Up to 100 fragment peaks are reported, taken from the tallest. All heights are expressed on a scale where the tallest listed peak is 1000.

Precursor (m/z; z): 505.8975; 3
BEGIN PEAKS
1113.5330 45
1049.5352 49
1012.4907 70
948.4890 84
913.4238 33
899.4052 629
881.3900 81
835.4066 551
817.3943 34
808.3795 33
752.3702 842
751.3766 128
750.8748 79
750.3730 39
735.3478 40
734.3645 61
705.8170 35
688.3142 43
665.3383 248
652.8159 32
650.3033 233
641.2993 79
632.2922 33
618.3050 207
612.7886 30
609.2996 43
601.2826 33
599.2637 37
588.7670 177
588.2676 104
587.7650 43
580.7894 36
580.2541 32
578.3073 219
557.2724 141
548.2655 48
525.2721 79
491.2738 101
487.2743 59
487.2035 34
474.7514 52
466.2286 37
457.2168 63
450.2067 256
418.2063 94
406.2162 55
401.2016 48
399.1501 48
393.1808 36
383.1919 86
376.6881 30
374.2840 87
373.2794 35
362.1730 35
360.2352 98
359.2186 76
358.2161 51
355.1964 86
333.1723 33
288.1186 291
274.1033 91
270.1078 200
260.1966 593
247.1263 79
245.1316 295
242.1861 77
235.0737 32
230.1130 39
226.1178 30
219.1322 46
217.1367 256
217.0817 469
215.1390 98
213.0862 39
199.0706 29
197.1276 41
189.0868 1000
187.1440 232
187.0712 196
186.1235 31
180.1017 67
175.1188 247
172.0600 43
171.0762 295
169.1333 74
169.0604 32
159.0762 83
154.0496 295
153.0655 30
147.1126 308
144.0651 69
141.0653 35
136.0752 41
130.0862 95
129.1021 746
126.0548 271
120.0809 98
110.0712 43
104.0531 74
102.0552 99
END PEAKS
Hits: {"SEGETIM(+15.99)SSSMGKR": 0.99}
PTMs: oxidation on M7
Calculated monoisotopic mass: 1514.6705 Da
Matched intensity: 52%
Backbone bonds with an ion: 11 of 13
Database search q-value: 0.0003
Organism: Homo sapiens
Observed mass: 1514.671 Da
Residues the ladder does not order: S1-E2, G12-K13
Explained peaks: 189.0868: a2; 752.3702: y7; 899.4052: y8; 835.4066: y8-CH4SO; 217.0817: b2; 288.1186: internal GET; 450.2067: y8^2; 665.3383: y6; 175.1188: y1; 650.3033: y12^2; 578.3073: y5; 618.3050: y12-CH4SO^2; 270.1078: internal GET-H2O; 557.2724: y10^2; 491.2738: y4; 102.0552: imm E; 360.2352: y3; 418.2063: y8-CH4SO^2; 274.1033: b3; 948.4890: y9-CH4SO; 881.3900: y8-H2O; 641.2993: y12-H2O^2; 525.2721: y10-CH4SO^2; 104.0531: imm M; 1012.4907: y9; 734.3645: y7-H2O; 1049.5352: y10-CH4SO; 548.2655: y10-H2O^2; 401.2016: internal GETI; 1113.5330: y10; 735.3478: y7-NH3; 599.2637: b6-H2O; 705.8170: y13-H2O^2; 362.1730: internal TIM(+15.99); 333.1723: y6^2; 612.7886: y11-H2O^2; 376.6881: y7^2; 199.0706: b2-H2O

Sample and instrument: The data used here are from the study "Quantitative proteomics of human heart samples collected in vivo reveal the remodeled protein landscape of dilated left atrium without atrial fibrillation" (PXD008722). Sampled organism(s): Homo sapiens. Experimental condition: material: right atrium biopsy; clinical group: mitral valve regurgitation; fraction: 1. Digestion was done with trypsin. Instrument = Q Exactive; fragmentation = HCD.